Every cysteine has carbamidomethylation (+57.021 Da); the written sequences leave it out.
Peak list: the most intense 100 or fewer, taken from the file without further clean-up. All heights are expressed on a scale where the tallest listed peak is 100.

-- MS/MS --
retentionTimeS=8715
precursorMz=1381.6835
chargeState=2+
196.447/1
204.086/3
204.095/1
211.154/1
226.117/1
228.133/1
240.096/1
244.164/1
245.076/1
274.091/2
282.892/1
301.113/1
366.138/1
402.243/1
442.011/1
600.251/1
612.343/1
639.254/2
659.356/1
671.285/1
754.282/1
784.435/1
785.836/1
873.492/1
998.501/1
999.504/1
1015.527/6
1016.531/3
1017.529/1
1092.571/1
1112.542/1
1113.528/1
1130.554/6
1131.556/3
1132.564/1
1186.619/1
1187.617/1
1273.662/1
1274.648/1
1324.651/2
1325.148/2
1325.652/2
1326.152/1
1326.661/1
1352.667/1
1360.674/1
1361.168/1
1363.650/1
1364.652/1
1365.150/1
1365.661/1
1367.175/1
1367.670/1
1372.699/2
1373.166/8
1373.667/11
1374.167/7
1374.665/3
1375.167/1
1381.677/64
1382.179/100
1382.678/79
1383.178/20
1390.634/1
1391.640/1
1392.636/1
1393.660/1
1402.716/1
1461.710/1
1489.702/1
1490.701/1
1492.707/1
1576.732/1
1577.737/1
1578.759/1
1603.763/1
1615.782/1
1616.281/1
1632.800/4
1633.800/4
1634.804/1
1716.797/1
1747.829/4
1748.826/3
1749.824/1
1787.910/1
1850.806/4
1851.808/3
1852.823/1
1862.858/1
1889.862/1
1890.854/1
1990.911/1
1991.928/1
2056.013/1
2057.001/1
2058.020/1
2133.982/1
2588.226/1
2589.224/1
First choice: RVFQQLAGDDMEVSPSELMNILNR (firm, 99%)
Modifications: none
Calculated monoisotopic mass: 2761.3527 Da
Precursor mass error: -0.1 ppm
Bond coverage: 12 of 23
Protein match: Calpain small 1a (capns1a, U5YQT2)
Protein positions: 51-74
Stretches of unproven order: R1-Q5, A7-G8, M11-E12, P15-E17, L18-M19, N20-I21, L22-N23
What each peak is: 228.133 int NI, 402.243 y3, 612.343 y5-NH3, 659.356 b5, 873.492 y7, 998.501 b9-NH3, 999.504 b9-NH3 isotope, 1015.527 b9, 1016.531 b9 isotope, 1017.529 b9 2nd isotope, 1112.542 b10-H2O, 1113.528 b10-NH3, 1130.554 b10, 1131.556 b10 isotope, 1132.564 b10 2nd isotope, 1186.619 y10, 1187.617 y10 isotope, 1273.662 y11, 1373.166 p-NH3 2+, 1373.667 p-NH3 2+ isotope, 1374.167 p-NH3 2+ 2nd isotope, 1374.665 p-NH3 2+ 3rd isotope, 1381.677 p 2+, 1382.179 p 2+ isotope, 1382.678 p 2+ 2nd isotope, 1383.178 p 2+ 3rd isotope, 1390.634 b12, 1391.640 b12 isotope, 1392.636 b12 2nd isotope, 1461.710 a13, 1489.702 b13, 1490.701 b13 isotope, 1576.732 b14, 1577.737 b14 isotope, 1615.782 y14-NH3, 1632.800 y14, 1633.800 y14 isotope, 1634.804 y14 2nd isotope, 1747.829 y15, 1748.826 y15 isotope, 1749.824 y15 2nd isotope, 1862.858 y16, 1889.862 b17, 1890.854 b17 isotope, 1990.911 y18, 1991.928 y18 isotope, 2133.982 b19, 2588.226 b23, 2589.224 b23 isotope

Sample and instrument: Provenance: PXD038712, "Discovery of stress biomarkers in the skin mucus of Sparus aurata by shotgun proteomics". The analysed material came from Sparus aurata. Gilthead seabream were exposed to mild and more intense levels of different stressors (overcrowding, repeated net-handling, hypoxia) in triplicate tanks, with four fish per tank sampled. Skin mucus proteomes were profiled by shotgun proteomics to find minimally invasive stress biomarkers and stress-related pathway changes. Protein cleavage by trypsin. Recorded on Q Exactive.